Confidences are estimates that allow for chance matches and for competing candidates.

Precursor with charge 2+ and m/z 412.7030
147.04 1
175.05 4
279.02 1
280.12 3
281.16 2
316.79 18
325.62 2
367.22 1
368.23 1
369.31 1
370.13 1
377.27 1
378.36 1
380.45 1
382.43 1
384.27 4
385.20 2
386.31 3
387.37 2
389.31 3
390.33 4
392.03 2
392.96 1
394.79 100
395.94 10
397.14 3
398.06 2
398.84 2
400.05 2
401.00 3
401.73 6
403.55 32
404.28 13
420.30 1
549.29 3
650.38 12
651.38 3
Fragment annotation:
- 175.05: b2
- 316.79: y6-H2O^2+
- 325.62: y6^2+
- 403.55: p-H2O^2+
- 549.29: y5
- 650.38: y6
- 651.38: y6 13C
Top hit: SSTESVSK - confident, 99%
Molecular formula: C32H57N9O16 | Mass error: -1.1 ppm | Cleavages seen: 2 of 7 | Measured neutral mass: 823.391 Da

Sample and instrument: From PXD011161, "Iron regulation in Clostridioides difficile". Taxonomy: Clostridioides difficile 050-P50-2011. Cells lysed by sonication in urea/thiourea/CHAPS buffer, acetone precipitation, SDS-PAGE with lanes cut into 10 slices, in-gel trypsin digestion; nanoLC (self-packed C18, 80 min acetic acid/acetonitrile gradient) on an Orbitrap Elite. The sample: material: cells (cytoplasmic proteome); genotype: wild type; treatment: high iron; dose: 15 µM iron; time: exponential growth phase; medium: Clostridium difficile minimal medium (CDMM). Protein digestion was performed with trypsin. Data were collected with CID fragmentation on LTQ Orbitrap Elite. Fragment m/z values are accurate only to about 0.5.